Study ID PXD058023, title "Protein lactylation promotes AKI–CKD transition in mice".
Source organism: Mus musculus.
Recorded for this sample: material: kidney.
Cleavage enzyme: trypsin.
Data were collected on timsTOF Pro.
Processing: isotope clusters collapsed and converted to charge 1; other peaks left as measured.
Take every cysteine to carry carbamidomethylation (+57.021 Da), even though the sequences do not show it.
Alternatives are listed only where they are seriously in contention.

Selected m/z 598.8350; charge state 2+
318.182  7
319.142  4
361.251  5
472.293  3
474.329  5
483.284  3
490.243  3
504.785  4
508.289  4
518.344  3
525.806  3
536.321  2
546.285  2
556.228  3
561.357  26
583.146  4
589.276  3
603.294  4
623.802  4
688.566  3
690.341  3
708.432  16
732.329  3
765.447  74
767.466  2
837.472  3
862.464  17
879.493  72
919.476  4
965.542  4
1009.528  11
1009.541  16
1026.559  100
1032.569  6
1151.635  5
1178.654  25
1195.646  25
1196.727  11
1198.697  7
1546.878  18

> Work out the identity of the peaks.
  1026.559 y_9
  765.447 y_7
  879.493 y_8
  561.357 y_5
  862.464 y_8-NH3
  1009.541 y_9-NH3
  708.432 y_6
  318.182 b_3
  1032.569 b_10-H2O
  474.329 y_4
  361.251 y_3
  319.142 int FNG
  919.476 b_9-H2O
  504.785 y_9-H2O²⁺

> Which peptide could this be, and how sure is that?
GIFNGFSITLK
Estimated confidence: almost certain, 99%